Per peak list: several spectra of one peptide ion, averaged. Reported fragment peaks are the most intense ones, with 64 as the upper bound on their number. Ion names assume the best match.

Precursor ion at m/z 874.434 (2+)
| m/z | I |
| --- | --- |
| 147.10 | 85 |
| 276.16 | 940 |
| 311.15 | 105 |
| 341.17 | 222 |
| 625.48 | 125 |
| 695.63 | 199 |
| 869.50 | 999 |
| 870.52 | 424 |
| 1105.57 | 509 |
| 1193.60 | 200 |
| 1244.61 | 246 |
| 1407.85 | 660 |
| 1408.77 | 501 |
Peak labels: 276.16 [y(2)+], 341.17 [b(4)+], 625.48 [b(7)-H2O+], 695.63 [y(12)-H2O++], 869.50 [y(7)+], 870.52 [y(7)+ isotope], 1105.57 [y(9)+], 1244.61 [b(12)+], 1407.85 [y(12)+], 1408.77 [y(12)+ isotope]
Rank 1: LAGVTNSVHSYDVETR (high)
Modified residues: none; Theoretical neutral mass: 1746.8537 Da; Intensity explained: 93%; Backbone bonds with an ion: 5 of 15; Order taken from the database: L1-V4, T5-S7, V8-H9, S10-D12, V13-E14, T15-R16

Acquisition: Organism(s): Zea mays. Ion dissociation was performed by HCD. Fragment masses are of low resolution, good to about 0.5 m/z.